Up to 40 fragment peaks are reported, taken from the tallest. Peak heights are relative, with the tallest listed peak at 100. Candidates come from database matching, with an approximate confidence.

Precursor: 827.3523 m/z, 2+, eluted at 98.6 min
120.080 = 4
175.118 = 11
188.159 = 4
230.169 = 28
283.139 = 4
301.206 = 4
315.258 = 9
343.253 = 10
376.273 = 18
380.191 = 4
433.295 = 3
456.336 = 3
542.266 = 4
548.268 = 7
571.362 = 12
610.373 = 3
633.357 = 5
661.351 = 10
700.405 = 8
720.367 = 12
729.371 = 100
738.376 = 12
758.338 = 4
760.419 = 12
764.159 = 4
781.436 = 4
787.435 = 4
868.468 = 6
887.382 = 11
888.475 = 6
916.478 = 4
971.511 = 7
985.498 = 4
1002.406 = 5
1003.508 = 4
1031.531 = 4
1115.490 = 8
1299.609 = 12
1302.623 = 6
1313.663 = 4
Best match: (+229.16)-LLDESESAAS(+79.97)S(+79.97)R
Confidence in the match: 0.65
Alternative assignments: (+229.16)-LLDESES(+79.97)AAS(+79.97)SR (0.15); (+229.16)-LLDESES(+79.97)AASS(+79.97)R (0.15)
Protein's organism: Homo sapiens
Peak labels, assuming the first: 175.118: y1, 230.169: intact tag, 315.258: a1, 343.253: b1, 456.336: b2, 571.362: b3, 700.405: b4, 787.435: b5, 916.478: b6, 985.498: b7-H2O, 1003.508: b7

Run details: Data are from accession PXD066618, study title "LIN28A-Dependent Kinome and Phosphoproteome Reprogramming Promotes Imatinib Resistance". Organism of origin: Homo sapiens. Conditions of this sample: material: cells; medium: IMDM with GlutaMAX and 10% fetal bovine serum; extract: pSer/pThr phosphopeptides (Ti4+-IMAC). Proteins were proteolysed with trypsin. The instrument in this experiment was Q Exactive Plus; ions were fragmented by HCD.